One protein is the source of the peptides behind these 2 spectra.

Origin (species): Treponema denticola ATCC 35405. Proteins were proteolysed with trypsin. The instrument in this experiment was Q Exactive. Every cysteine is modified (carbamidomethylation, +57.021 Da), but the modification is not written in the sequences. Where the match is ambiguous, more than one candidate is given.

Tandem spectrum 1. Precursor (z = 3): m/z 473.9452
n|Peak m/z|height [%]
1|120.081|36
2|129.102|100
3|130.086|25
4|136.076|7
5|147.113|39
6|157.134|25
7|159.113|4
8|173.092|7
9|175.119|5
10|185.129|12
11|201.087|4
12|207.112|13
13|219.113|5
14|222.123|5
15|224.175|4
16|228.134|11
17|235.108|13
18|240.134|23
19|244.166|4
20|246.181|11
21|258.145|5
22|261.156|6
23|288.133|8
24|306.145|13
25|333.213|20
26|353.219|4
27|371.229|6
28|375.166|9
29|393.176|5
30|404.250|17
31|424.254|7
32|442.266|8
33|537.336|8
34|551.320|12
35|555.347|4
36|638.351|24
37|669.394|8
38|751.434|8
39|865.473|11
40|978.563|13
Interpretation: LAEKLNISFASVK
Reliability: 0.99
Also possible: -
Peaks accounted for:
147.113,y1
246.181,y2
333.213,y3
404.250,y4
551.320,y5
638.351,y6
751.434,y7
865.473,y8
978.563,y9
185.129,b2
442.266,b4
555.347,b5
669.394,b6
129.102,y1-18
130.086,y1-17
424.254,b4-18
537.336,b5-18
157.134,a2
173.092,internal AE-28
201.087,internal AE
207.112,internal SF-28
219.113,internal FA
228.134,internal LN
235.108,internal SF
240.134,internal EK-18
258.145,internal EK
288.133,internal SFA-18
306.145,internal SFA
353.219,internal EKL-18
371.229,internal EKL
393.176,internal SFAS
120.081,imm(F)

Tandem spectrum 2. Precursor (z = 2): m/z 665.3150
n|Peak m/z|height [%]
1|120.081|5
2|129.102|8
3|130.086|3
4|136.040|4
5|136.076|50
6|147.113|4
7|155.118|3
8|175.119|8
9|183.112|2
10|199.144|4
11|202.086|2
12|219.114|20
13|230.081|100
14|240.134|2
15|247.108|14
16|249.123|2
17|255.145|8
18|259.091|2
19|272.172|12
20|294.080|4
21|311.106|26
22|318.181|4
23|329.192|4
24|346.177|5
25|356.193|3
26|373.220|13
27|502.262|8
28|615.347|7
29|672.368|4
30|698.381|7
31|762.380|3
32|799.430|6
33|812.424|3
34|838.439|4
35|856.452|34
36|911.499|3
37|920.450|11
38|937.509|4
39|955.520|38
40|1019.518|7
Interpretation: YM(+15.99)VGTM(+15.99)IETPR
Reliability: 0.99
Also possible: -
Peaks accounted for:
175.119,y1
272.172,y2
373.220,y3
502.262,y4
615.347,y5
762.380,y6
920.450,y8
1019.518,y9
311.106,b2
255.145,y2-17
356.193,y3-17
698.381,y6-64
799.430,y7-64
856.452,y8-64
955.520,y9-64
247.108,b2-64
346.177,b3-64
136.076,imm(Y)

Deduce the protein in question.
Pyruvate, phosphate dikinase (ppdK, Q73MK7).

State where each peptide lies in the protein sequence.
LAEKLNISFASVK (655-667), YMVGTMIETPR (757-767).

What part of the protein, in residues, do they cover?
In residues: 24 of 933, or 3%.